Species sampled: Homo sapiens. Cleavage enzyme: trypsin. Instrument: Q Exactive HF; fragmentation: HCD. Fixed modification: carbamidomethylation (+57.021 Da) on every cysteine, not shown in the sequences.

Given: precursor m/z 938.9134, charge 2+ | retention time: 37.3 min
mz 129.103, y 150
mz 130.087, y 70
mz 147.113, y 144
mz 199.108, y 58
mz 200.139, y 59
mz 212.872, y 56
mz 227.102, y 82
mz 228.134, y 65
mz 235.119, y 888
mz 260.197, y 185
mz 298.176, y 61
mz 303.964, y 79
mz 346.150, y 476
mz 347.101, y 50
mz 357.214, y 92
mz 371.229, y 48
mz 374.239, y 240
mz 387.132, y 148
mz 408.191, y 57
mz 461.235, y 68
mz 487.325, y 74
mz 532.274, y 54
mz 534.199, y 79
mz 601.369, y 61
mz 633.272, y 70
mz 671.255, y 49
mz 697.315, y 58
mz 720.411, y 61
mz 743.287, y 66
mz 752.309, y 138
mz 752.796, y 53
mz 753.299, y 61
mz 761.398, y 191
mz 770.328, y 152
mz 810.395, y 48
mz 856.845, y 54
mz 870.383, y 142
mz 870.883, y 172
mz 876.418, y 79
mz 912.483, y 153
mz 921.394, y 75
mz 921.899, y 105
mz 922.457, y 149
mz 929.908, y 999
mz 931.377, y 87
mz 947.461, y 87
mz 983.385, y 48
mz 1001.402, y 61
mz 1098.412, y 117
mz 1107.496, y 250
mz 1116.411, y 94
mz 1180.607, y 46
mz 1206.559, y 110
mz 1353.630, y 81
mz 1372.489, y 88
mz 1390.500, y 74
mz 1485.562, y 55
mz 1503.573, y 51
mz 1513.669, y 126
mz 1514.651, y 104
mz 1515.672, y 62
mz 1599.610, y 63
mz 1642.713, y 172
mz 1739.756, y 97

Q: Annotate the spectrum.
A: 147.113 y1+ +K; 260.197 y2+ +L; 374.239 y3+ +N; 487.325 y4+ +L; 601.369 y5+ +N; 761.398 y6+ +C; 876.418 y7+ +D; 947.461 y8+ +A; 1107.496 y9+ +C; 1206.559 y10+ +V; 1353.630 y11+ +F; 1513.669 y12+ +C; 1642.713 y13+ +E; 1739.756 y14+ +P; 870.383 y14++; 235.119 b2+ +HP; 671.255 b5+ +ECF; 770.328 b6+ +V; 1001.402 b8+ +CA; 1390.500 b11+ +DCN; 1503.573 b12+ +L; 129.103 y1-H2O+; 130.087 y1-NH3+; 357.214 y3-NH3+; 346.150 b3-H2O+; 983.385 b8-H2O+; 1098.412 b9-H2O+; 1372.489 b11-H2O+; 1485.562 b12-H2O+; 743.287 b12-H2O++; 1599.610 b13-H2O+; 856.845 b14-H2O++; 929.908 precursor-H2O++; 199.108 internal-PE-CO; 200.139 internal-NL-CO; 227.102 internal-PE; 228.134 internal-NL; 347.101 internal-CAD; 387.132 internal-PEC; 534.199 internal-PECF; 633.272 internal-PECFV; 870.883 y14++ iso1

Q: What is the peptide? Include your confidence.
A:
#1 HPECFVCADCNLNLK - 0.99

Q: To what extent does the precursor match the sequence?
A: theoretical_mz=938.9106; error=+3.0 ppm.

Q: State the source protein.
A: PDZ and LIM domain protein 3 (PDLIM3, Q53GG5), residues 314 to 328.

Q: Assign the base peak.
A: That's precursor-H2O++ at m/z 929.908, in other words the whole peptide after loss of water.